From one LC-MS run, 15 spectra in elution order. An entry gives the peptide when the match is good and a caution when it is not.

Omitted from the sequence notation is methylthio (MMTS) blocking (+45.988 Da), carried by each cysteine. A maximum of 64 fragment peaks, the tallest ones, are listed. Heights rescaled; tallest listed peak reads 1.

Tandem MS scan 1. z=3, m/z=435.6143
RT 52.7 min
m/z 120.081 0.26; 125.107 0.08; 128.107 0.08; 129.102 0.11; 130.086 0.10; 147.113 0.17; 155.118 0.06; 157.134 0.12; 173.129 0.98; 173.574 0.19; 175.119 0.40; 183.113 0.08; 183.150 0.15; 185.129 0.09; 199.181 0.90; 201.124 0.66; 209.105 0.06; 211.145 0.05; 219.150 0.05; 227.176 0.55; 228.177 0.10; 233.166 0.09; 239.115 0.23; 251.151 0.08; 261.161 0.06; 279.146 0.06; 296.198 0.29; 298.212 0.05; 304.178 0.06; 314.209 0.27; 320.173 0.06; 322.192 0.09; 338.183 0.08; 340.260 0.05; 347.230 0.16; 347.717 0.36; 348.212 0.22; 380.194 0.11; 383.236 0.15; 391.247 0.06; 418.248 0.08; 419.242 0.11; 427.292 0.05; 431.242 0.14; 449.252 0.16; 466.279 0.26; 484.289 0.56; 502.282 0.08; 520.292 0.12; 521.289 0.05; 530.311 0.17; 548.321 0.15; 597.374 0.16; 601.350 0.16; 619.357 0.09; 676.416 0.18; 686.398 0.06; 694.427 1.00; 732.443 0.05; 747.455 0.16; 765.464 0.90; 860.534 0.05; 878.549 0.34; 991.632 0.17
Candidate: LSILIAPIHTVK
Match confidence: 0.99
Precursor error: -1.3 ppm | Matched intensity: 77% | Measured neutral mass: 1303.821 Da
Matched peaks:
mz,ion
129.102,y1-H2O
130.086,y1-NH3
147.113,y1
157.134,int IA-CO
173.129,a2
183.113,b2-H2O
183.150,int PI-CO
185.129,int IA
199.181,int IL-CO
201.124,b2
211.145,int PI
227.176,int IL
228.177,int IL iso1
239.115,int HT
251.151,int IH
296.198,b3-H2O
298.212,int LIA
314.209,b3
320.173,int HTV-H2O
338.183,int HTV
340.260,int ILI
347.230,y3
347.717,y6 2+
383.236,y7 2+
419.242,int APIH
427.292,b4
449.252,int PIHT
466.279,y4-H2O
484.289,y4
548.321,int PIHTV
597.374,y5
676.416,y6-H2O
694.427,y6
747.455,y7-H2O
765.464,y7
860.534,y8-H2O
878.549,y8
991.632,y9

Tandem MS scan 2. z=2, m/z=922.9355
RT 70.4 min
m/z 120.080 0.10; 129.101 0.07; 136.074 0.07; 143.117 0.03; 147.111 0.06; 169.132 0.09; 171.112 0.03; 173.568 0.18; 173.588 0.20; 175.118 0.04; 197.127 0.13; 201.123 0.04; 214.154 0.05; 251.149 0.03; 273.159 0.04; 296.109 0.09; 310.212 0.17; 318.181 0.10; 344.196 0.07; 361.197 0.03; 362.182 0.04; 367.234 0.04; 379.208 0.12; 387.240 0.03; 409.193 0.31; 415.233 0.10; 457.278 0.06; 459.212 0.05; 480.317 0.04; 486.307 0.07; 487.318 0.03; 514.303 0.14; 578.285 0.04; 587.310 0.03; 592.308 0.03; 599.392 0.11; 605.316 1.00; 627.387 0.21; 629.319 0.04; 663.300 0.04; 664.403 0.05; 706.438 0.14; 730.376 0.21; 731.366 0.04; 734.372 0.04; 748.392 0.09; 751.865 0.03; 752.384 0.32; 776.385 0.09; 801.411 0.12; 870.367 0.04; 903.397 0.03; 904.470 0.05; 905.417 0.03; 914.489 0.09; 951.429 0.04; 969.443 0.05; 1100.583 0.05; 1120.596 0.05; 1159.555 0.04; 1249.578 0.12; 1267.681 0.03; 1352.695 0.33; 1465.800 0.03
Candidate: VGEGPGVCWLAPEQTAGK
Match confidence: 0.90
Precursor error: -1.8 ppm | Matched intensity: 13% | Measured neutral mass: 1843.856 Da
Matched peaks:
mz,ion
129.101,a2
147.111,y1
578.285,b7-H2O
730.376,y7
751.865,y14 2+
801.411,y8
914.489,y9
1100.583,y10
1249.578,y11

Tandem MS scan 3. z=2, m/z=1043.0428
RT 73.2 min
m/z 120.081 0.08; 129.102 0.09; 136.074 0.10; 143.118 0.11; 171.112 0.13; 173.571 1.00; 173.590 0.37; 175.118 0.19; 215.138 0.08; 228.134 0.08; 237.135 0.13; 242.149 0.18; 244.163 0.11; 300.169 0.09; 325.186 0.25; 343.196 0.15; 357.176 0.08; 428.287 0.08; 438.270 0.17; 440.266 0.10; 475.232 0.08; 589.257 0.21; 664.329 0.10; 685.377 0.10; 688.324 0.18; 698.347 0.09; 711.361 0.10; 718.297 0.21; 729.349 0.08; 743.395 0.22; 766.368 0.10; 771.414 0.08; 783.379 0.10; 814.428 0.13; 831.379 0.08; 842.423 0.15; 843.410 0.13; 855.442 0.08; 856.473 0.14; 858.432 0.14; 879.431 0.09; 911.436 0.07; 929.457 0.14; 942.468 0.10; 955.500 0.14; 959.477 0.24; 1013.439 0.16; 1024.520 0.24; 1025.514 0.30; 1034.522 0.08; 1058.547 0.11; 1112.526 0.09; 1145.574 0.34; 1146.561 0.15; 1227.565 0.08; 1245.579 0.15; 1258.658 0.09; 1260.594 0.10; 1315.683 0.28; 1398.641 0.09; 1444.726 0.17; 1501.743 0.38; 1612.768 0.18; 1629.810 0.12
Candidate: AVATLQGEGLSVTGIVCHVGK
Match confidence: 0.99
Precursor error: -2.3 ppm | Matched intensity: 37% | Measured neutral mass: 2084.071 Da
Matched peaks:
mz,ion
129.102,y1-H2O
143.118,a2
171.112,b2
242.149,b3
325.186,b4-H2O
343.196,b4
357.176,int GEGL
438.270,b5-H2O
589.257,y5
688.324,y6
858.432,y8
959.477,y9
1034.522,precursor-NH3 2+
1058.547,y10
1145.574,y11
1258.658,y12
1315.683,y13
1444.726,y14
1501.743,y15
1612.768,y16-NH3
1629.810,y16

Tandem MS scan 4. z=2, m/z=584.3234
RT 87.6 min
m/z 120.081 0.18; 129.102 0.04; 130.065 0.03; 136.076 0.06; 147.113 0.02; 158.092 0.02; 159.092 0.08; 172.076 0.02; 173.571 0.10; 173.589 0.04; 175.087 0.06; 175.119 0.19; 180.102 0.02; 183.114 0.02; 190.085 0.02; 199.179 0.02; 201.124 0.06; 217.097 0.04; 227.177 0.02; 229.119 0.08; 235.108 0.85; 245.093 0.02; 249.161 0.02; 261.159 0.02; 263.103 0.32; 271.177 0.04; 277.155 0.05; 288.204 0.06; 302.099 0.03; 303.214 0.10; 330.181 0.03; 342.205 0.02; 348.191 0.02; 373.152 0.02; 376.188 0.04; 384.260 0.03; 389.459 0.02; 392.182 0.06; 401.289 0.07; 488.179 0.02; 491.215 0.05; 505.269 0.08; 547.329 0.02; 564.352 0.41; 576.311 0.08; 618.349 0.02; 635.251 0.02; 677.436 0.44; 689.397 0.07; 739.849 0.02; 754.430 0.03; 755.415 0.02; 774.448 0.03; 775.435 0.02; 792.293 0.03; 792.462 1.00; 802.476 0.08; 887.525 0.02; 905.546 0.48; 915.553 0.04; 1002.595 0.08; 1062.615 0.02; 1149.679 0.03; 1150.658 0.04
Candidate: DFIDIYLLR
Match confidence: 0.99
Precursor error: -1.1 ppm | Matched intensity: 79% | Measured neutral mass: 1166.632 Da
Matched peaks:
mz,ion
120.081,imm F
136.076,imm Y
158.092,y1-NH3
175.119,y1
199.179,int LL-CO
201.124,int ID-CO
227.177,int LL
229.119,int ID
235.108,a2
245.093,b2-H2O
249.161,int IY-CO
261.159,int FI
263.103,b2
271.177,y2-NH3
277.155,int IY
288.204,y2
342.205,int IDI
348.191,a3
376.188,b3
384.260,y3-NH3
392.182,int DIY
401.289,y3
491.215,b4
505.269,int IDIY
547.329,y4-NH3
564.352,y4
677.436,y5
774.448,y6-H2O
775.435,y6-NH3
792.462,y6
905.546,y7

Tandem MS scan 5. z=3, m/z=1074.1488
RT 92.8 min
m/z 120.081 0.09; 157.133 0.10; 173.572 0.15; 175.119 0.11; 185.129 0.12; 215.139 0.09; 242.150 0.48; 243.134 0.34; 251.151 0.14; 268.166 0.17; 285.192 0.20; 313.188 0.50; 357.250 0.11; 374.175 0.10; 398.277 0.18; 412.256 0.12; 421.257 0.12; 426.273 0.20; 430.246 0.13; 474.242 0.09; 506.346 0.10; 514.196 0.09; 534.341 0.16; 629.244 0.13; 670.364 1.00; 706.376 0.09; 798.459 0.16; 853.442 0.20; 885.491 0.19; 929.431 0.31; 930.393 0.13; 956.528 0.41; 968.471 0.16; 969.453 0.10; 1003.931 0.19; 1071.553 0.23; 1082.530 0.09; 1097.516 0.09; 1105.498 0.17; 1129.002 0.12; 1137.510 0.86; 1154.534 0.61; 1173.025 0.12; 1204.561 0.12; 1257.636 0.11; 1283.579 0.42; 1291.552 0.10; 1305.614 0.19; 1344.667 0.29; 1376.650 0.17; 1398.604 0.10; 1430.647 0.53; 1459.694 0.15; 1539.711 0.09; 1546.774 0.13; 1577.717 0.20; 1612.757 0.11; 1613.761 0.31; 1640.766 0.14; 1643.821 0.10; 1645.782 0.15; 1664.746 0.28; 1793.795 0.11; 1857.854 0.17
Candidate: ALGALVDSCAPGLCPDWDSWDASKPVNNAR
Match confidence: 0.99
Precursor error: -0.0 ppm | Matched intensity: 52% | Measured neutral mass: 3219.425 Da
Matched peaks:
mz,ion
157.133,a2
175.119,y1
185.129,b2
242.150,b3
268.166,int PGL
285.192,a4
313.188,b4
398.277,a5
412.256,int SKPV
426.273,b5
474.242,y4
514.196,int PDWD
629.244,int PGLCPD
670.364,y6
798.459,y7
885.491,y8
929.431,y16 2+
956.528,y9
1003.931,y17 2+
1071.553,y10
1129.002,y20-NH3 2+
1137.510,y20 2+
1173.025,y21 2+
1257.636,y11
1344.667,y12
1459.694,y13
1645.782,y14
1857.854,y16
Looks chimeric with: IEIESFFEGEDFSETLTR, 2+, precursor 1075.00. Ions: b2 243.134, y6 706.376, y7 853.442, y8 968.471, y9 1097.516, y10 1154.534, y11 1283.579, y12 1430.647, y13 1577.717, y14 1664.746, y15 1793.795

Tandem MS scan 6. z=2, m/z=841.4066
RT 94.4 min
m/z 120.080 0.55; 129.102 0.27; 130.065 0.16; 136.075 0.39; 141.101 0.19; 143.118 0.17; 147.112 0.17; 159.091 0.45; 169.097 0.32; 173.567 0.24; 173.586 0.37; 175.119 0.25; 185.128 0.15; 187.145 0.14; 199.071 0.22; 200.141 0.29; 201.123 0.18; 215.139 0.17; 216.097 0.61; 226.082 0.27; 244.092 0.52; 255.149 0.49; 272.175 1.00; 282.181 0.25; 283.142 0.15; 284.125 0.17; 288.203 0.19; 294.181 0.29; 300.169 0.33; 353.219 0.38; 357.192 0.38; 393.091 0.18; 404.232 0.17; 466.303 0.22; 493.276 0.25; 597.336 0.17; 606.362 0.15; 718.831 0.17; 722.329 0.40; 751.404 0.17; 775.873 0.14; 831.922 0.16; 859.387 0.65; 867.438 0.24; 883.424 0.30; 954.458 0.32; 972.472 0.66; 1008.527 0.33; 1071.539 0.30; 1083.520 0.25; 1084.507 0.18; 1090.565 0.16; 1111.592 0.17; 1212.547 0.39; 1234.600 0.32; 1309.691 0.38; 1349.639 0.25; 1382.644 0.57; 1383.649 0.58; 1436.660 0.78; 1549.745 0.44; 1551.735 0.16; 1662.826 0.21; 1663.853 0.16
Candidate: WLGLEEACQLAQFK
Match confidence: 0.99
Precursor error: -1.0 ppm | Matched intensity: 31% | Measured neutral mass: 1680.799 Da
Matched peaks:
mz,ion
120.080,imm F
129.102,y1-H2O
147.112,y1
159.091,imm W
272.175,a2
294.181,y2
300.169,b2
357.192,b3
404.232,y3-H2O
493.276,y4
606.362,y5
883.424,y7
954.458,y8
1212.547,y10
1382.644,y12
1383.649,y12 iso1
Looks chimeric with: NECDPALALLSDYVLHNSNTMR, 3+, precursor 841.38. Ions: y1 175.119, b2 244.092, b3 393.091, y6 722.329, y7 859.387, y8 972.472, y9 1071.539, y10 1234.600, y12 1436.660, y13 1549.745, y14 1662.826

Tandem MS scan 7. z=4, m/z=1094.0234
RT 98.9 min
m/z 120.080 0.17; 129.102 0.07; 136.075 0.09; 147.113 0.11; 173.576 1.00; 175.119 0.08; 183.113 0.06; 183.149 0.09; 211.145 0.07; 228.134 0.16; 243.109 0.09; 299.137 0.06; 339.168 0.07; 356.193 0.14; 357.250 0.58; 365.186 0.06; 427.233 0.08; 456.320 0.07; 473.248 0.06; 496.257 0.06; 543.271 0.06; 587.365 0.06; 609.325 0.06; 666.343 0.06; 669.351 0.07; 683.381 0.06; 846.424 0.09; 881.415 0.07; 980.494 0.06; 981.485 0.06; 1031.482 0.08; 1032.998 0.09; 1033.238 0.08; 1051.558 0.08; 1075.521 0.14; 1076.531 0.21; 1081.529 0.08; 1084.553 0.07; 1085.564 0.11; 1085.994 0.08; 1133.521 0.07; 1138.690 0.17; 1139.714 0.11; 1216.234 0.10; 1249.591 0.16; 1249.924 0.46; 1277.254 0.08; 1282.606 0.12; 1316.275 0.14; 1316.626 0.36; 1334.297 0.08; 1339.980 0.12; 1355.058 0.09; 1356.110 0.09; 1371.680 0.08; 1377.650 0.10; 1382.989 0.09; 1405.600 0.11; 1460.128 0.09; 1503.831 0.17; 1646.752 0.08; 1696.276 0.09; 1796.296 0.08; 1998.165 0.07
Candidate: LNQATVTSNRPGLFYGQCSEICGSNHSFMPIVLEMVPLK
Match confidence: 0.90
Precursor error: -0.0 ppm | Matched intensity: 41% | Measured neutral mass: 4372.064 Da
Matched peaks:
mz,ion
120.080,imm F
129.102,y1-H2O
136.075,imm Y
147.113,y1
228.134,b2
339.168,b3-NH3
356.193,b3
357.250,y3
427.233,b4
456.320,y4
587.365,y5
609.325,b6-H2O
683.381,int PIVLEM
1085.564,b10
1138.690,y10
1249.591,y33 3+
1249.924,y33 3+ iso1
1282.606,y34 3+
1316.275,y35 3+
1339.980,y36 3+
1356.110,y24 2+
1503.831,y13

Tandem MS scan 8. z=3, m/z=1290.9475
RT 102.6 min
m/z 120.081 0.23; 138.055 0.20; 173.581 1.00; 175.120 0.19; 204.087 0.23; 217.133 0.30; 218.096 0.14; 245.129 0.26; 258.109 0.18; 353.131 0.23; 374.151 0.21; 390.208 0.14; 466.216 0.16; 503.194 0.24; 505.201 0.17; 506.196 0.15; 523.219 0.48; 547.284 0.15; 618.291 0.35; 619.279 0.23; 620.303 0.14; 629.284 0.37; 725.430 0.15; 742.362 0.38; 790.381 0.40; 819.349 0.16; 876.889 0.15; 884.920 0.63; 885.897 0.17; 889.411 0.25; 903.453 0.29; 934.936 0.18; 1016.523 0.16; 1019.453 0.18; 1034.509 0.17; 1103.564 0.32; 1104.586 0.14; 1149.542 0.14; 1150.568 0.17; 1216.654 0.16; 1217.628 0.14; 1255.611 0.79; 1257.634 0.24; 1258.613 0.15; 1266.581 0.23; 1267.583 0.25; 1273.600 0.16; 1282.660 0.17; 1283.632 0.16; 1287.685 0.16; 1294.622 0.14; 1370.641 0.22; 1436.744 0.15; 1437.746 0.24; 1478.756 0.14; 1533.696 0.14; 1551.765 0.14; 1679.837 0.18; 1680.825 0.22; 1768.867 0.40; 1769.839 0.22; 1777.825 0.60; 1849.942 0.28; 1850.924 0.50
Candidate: NMQEPIALHEMDTSNGVLLPFYDPDTSIIYLCGK
Match confidence: 0.90
Precursor error: +4.7 ppm | Matched intensity: 29% | Measured neutral mass: 3869.821 Da
Matched peaks:
mz,ion
120.081,imm F
218.096,a2
353.131,y3
374.151,b3
466.216,y4
503.194,b4
523.219,int PFYD
629.284,y5
742.362,y6
889.411,y15 2+
1034.509,b9
1255.611,y11
1370.641,y12
1533.696,y13
1777.825,y15

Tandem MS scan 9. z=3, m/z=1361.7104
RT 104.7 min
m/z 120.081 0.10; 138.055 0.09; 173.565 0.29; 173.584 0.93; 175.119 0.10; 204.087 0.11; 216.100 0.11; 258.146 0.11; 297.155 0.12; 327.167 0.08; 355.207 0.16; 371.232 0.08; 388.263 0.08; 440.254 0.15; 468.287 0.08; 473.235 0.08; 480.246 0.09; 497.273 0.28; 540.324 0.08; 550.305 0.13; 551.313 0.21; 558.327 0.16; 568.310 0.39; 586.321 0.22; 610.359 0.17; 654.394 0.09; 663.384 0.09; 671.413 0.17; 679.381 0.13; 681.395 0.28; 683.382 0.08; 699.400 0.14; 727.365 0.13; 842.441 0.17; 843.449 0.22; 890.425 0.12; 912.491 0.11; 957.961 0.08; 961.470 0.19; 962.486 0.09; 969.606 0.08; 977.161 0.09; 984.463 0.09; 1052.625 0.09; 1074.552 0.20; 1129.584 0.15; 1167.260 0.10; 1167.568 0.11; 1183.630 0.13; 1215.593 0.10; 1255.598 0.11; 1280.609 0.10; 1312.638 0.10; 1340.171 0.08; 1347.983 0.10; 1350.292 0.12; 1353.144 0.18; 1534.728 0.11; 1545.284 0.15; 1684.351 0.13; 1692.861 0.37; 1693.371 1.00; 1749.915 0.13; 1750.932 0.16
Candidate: GASLSGLLPAQTSLEYALLDAVTQQEKDELVYQYLQK
Match confidence: 0.60
Lower-ranked matches: another sequence or form, probability 0.40
Measured neutral mass: 4082.109 Da
Matched peaks:
mz,ion
216.100,b3
258.146,y2-NH3
297.155,int PAQ
371.232,y3-NH3
473.235,b6
551.313,y4
558.327,a7
568.310,b7-H2O
586.321,b7
679.381,y5
681.395,b8-H2O
699.400,b8
842.441,y6
1183.630,b13
1684.351,y29-NH3 2+
1692.861,y29 2+
1693.371,y29 2+ iso1

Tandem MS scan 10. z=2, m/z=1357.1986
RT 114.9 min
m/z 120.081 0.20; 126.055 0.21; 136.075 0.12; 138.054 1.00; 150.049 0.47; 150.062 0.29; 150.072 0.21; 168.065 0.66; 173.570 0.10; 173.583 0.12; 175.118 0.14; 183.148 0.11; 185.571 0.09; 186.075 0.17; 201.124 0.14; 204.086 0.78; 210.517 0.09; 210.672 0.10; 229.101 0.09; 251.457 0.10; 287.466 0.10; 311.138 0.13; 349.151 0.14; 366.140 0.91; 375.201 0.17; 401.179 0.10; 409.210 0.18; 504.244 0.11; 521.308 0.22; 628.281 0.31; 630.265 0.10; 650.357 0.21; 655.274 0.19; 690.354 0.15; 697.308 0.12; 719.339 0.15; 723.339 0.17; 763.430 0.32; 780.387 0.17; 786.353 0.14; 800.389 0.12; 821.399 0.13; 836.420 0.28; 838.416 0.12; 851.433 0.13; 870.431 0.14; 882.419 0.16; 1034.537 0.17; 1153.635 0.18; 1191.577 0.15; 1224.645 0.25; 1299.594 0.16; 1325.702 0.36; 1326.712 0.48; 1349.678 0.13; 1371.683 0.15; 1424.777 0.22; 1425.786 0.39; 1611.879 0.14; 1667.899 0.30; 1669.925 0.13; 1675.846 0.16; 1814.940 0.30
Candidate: ILSGQDEGVFGWVTANYLLENFIK
Match confidence: 0.90
Precursor error: +1.0 ppm | Matched intensity: 30% | Measured neutral mass: 2712.383 Da
Matched peaks:
mz,ion
120.081,imm F
136.075,imm Y
349.151,int ANY
375.201,int NFI
504.244,int LENF
521.308,y4
650.357,y5
763.430,y6
800.389,b8
882.419,b9-NH3
1153.635,y9
1191.577,y21-H2O 2+
1224.645,y10
1325.702,y11
1326.712,y11 iso1
1371.683,b13-NH3
1424.777,y12
1667.899,y14
1814.940,y15

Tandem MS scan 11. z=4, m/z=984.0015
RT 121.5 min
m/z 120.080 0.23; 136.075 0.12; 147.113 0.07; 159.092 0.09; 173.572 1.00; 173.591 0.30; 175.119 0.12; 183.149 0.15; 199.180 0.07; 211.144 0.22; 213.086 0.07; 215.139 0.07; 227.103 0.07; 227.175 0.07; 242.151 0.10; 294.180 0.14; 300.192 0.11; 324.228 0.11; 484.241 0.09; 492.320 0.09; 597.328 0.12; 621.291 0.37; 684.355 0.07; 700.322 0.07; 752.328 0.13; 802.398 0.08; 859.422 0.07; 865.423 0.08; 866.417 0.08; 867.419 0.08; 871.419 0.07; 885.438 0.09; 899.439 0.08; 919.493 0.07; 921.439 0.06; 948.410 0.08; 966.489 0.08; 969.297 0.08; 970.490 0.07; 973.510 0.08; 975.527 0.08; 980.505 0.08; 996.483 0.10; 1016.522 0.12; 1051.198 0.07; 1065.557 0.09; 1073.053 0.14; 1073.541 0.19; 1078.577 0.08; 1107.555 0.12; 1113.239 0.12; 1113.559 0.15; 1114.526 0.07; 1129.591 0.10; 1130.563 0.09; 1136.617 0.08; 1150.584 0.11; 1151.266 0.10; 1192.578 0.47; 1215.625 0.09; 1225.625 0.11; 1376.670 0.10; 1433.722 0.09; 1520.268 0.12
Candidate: ASDPLLSVLMWGVNHSINELSHVQIPVMLMPDDFK
Match confidence: 0.90
Precursor error: +2.4 ppm | Matched intensity: 32% | Measured neutral mass: 3931.977 Da
Matched peaks:
mz,ion
120.080,imm F
147.113,y1
159.092,imm W
294.180,y2
300.192,int LSV
324.228,int PLL
484.241,b5
597.328,b6
621.291,y5
684.355,b7
752.328,y6
802.398,b15-NH3 2+
865.423,y7
1113.559,y19 2+
1150.584,y30 3+
1192.578,y10
1225.625,y21 2+
1433.722,y12

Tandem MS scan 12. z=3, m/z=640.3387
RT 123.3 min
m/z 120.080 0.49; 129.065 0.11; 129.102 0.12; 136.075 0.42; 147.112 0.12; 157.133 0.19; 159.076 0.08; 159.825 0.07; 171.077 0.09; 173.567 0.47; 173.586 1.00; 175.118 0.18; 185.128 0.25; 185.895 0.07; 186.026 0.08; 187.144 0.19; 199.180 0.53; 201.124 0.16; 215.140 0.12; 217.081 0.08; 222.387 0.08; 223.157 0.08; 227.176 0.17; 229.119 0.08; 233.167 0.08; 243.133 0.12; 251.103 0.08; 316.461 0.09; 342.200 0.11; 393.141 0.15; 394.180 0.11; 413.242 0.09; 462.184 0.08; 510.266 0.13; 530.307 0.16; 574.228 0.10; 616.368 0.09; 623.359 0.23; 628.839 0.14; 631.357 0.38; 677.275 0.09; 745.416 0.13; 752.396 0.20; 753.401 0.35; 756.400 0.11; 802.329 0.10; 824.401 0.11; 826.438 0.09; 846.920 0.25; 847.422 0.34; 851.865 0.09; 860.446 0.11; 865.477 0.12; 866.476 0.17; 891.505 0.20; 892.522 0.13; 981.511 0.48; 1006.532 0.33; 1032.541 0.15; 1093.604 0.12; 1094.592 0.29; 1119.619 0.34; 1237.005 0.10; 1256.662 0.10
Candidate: IISDFSHLDFITGLNAR
Match confidence: 0.99
Precursor error: -0.3 ppm | Matched intensity: 30% | Measured neutral mass: 1917.994 Da
Matched peaks:
mz,ion
120.080,imm F
175.118,y1
199.180,a2
227.176,b2
530.307,y5
628.839,y11 2+
631.357,y6
846.920,y15 2+
847.422,y15 2+ iso1
891.505,y8
1006.532,y9
1119.619,y10
1256.662,y11

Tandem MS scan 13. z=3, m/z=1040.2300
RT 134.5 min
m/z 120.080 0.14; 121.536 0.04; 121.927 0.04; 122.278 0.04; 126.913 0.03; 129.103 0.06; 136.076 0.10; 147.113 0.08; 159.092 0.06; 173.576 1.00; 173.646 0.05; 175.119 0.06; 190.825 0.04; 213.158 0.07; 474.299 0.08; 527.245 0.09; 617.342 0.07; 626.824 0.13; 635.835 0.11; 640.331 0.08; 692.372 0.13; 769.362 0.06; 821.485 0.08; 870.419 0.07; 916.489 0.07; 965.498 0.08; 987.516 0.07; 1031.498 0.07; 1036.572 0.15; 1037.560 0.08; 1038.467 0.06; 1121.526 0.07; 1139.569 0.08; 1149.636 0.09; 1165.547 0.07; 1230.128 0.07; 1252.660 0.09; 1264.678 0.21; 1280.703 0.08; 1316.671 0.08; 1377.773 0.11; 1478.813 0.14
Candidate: SPENVIETISSLLASVTLDLSQYALDIVK
Match confidence: 0.90
Precursor error: -0.5 ppm | Matched intensity: 39% | Measured neutral mass: 3117.668 Da
Matched peaks:
mz,ion
129.103,y1-H2O
136.076,imm Y
147.113,y1
474.299,y4
527.245,b5
640.331,b6
769.362,b7
821.485,y7
870.419,b8
916.489,y17-NH3 2+
965.498,b9-H2O
1036.572,y9
1139.569,b11-H2O
1149.636,y10
1252.660,b12-H2O
1264.678,y11
1377.773,y12
1478.813,y13

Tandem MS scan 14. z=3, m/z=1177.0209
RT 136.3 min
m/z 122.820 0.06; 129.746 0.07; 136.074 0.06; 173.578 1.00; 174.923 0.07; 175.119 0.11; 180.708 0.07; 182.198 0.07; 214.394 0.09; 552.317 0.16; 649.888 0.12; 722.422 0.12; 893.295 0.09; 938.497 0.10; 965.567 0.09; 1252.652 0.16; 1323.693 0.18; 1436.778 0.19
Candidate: SIIPVVMAGIIAIYGLVVAVLIANSLTDGITLYR
Match confidence: 0.60
Lower-ranked matches: another sequence or form, probability 0.40
Measured neutral mass: 3528.041 Da
Matched peaks:
mz,ion
136.074,imm Y
175.119,y1
552.317,y4
722.422,y6
938.497,y8
1252.652,y11
1323.693,y12
1436.778,y13

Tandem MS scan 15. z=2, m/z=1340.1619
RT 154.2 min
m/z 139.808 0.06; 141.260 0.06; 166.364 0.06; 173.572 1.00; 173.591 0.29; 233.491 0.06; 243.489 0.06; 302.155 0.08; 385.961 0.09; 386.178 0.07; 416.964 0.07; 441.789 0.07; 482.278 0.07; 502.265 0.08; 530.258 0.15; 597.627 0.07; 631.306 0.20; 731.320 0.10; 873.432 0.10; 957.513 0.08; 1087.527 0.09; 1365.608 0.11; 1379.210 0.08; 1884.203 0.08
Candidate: MGLIFEVAEGGFLDIDVEITGPDNK
Match confidence: 0.60
Lower-ranked matches: another sequence or form, probability 0.40
Measured neutral mass: 2678.309 Da
Matched peaks:
mz,ion
302.155,b3
530.258,y5
631.306,y6
873.432,y8
1087.527,y10

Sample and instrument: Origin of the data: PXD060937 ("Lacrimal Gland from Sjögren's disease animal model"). In terms of species, the sample is from Mus musculus. Lacrimal glands lysed in 8 M urea buffer, sonicated; 200 µg protein digested with trypsin/Lys-C on S-Trap; nanoLC (C18, 120 min gradient) on Orbitrap Fusion, DDA top-20 HCD, label-free quantitation. Experimental condition: material: lacrimal gland; strain: NOR/LtJ (NOD-derived); health: Sjögren's disease model (dry eye); time: 38 weeks of age; extract: urea lysate, S-Trap tryptic digest. The proteins were cleaved with trypsin. Instrument: Orbitrap Fusion ETD (fragmentation by HCD).